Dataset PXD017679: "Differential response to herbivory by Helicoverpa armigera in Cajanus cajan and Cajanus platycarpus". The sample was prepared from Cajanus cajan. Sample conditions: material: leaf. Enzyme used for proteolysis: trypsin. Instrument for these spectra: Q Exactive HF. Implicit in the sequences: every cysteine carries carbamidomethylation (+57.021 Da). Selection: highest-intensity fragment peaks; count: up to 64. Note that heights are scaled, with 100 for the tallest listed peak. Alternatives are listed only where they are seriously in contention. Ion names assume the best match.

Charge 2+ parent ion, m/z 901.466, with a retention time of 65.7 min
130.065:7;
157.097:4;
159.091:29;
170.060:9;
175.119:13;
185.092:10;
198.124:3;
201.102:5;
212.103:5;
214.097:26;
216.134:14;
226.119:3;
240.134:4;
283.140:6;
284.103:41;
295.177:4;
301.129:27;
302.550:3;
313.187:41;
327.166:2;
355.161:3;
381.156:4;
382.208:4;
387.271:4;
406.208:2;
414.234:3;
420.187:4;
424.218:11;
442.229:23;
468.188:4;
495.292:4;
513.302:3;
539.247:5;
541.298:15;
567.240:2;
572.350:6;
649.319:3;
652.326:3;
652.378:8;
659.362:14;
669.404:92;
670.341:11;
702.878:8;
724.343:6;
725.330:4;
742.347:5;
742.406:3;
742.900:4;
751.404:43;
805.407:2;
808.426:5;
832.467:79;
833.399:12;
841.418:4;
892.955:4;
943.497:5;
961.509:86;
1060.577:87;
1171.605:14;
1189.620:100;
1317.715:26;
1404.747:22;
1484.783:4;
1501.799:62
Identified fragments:
175.119 → y(1) +R
387.271 → y(3) +VL
572.350 → y(5) +GQ
669.404 → y(6) +P
832.467 → y(7) +Y
961.509 → y(8) +E
1060.577 → y(9) +V
1189.620 → y(10) +E
1317.715 → y(11) +K
659.362 → y(11)++
1404.747 → y(12) +S
702.878 → y(12)++
1501.799 → y(13) +P
751.404 → y(13)++
808.426 → y(14)++ +N
301.129 → b(2) +WN
742.347 → b(6)
841.418 → b(7) +V
652.378 → y(6)-NH3
943.497 → y(8)-H2O
1171.605 → y(10)-H2O
1484.783 → y(13)-NH3
284.103 → b(2)-NH3
381.156 → b(3)-NH3
468.188 → b(4)-NH3
724.343 → b(6)-H2O
725.330 → b(6)-NH3
805.407 → b(14)-H2O++
892.955 → p-NH3++
157.097 → int. PS-CO
185.092 → int. PS
198.124 → int. SK-H2O
212.103 → int. NP
216.134 → int. SK
283.140 → int. PGQ
295.177 → int. PSK-H2O
313.187 → int. PSK
382.208 → int. PGQV
442.229 → int. PSKE
495.292 → int. PGQVL
541.298 → int. PSKEV
670.341 → int. PSKEVE
159.091 → W immonium
First choice: WNPSKEVEYPGQVLR 99%
PTMs: none
Bond coverage: 12 of 14
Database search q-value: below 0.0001
From protein: 23 kDa subunit of oxygen evolving system of photosystem II (KK1_035549, A0A151RKE1)
Residues: 73-87
Organism: Cajanus cajan
Precursor neutral mass: 1800.917 Da